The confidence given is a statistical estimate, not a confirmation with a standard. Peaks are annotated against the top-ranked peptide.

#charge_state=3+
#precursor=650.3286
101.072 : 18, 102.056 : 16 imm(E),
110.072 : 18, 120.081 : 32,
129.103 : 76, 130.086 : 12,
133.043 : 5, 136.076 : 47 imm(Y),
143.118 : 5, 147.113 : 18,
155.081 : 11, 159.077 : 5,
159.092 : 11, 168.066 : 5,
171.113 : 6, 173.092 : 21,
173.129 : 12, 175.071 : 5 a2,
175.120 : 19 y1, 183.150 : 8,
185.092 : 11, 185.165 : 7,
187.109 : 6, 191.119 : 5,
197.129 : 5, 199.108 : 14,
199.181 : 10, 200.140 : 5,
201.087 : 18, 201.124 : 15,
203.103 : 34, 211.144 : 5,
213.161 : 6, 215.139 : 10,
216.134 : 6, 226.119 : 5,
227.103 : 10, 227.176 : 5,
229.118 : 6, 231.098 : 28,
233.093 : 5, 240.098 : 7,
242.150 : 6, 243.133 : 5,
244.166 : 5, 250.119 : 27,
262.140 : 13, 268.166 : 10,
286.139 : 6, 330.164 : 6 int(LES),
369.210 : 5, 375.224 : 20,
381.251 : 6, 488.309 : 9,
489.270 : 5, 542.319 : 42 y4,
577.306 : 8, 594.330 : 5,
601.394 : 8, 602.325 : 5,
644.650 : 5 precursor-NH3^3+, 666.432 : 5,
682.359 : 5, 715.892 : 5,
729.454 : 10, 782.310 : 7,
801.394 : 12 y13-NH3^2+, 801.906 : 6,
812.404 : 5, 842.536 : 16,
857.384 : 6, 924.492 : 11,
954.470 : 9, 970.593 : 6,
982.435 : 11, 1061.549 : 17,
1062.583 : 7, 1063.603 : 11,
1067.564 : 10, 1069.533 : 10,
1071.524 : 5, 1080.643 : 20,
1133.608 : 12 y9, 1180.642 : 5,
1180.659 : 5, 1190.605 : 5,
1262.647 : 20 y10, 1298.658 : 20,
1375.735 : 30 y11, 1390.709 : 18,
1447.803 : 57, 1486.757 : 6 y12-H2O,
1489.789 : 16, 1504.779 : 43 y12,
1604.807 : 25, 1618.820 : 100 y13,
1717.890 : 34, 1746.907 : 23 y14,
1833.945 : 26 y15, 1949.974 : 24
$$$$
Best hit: DSKNELESYILDNRPR
Assignment confidence: confident
Lower-ranked matches: none close
Modified residues: none
Monoisotopic mass: 1947.9650 Da
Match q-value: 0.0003
Source protein: Heat shock protein, putative (Tb10.389.0880, Q388X2)
Species: Trypanosoma brucei
Observed mass: 1947.964 Da
Stretches of unproven order: S8-D12, N13-P15

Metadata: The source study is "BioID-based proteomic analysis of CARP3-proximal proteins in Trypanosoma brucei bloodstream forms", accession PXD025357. Origin (species): Trypanosoma brucei. Cleaved with trypsin. MS instrument: Q Exactive. These are deconvoluted peaks, so an ion of higher charge, the precursor included, can appear at its 1+ m/z.